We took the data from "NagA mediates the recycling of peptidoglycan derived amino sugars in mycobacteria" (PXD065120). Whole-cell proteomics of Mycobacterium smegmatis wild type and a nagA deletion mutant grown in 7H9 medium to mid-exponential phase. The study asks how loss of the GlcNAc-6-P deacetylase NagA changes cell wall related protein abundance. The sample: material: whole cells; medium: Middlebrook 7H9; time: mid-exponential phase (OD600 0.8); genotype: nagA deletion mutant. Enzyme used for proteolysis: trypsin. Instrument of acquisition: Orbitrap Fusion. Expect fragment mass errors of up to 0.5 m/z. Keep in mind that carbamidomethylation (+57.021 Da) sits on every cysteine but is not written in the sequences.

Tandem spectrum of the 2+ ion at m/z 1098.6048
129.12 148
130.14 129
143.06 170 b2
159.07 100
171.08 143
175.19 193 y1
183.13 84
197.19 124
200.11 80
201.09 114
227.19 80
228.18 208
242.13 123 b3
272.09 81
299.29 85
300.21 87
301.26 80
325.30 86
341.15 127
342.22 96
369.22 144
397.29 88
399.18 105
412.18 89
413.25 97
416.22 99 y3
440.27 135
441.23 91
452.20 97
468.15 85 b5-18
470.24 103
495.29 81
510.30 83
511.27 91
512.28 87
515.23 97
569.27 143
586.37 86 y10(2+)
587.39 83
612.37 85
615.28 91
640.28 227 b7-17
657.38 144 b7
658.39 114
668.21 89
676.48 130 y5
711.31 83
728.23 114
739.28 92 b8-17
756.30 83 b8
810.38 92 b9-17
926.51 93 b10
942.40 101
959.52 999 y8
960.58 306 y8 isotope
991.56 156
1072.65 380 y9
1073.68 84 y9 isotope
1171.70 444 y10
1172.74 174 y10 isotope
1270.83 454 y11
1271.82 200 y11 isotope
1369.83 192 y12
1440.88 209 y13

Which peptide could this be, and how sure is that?
AAVEDNGVAVVVIPGEIFLQR [99%]

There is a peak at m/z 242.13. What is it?
The peak at m/z 242.13 is b3: the first 3 residues (AAV), charge 1+.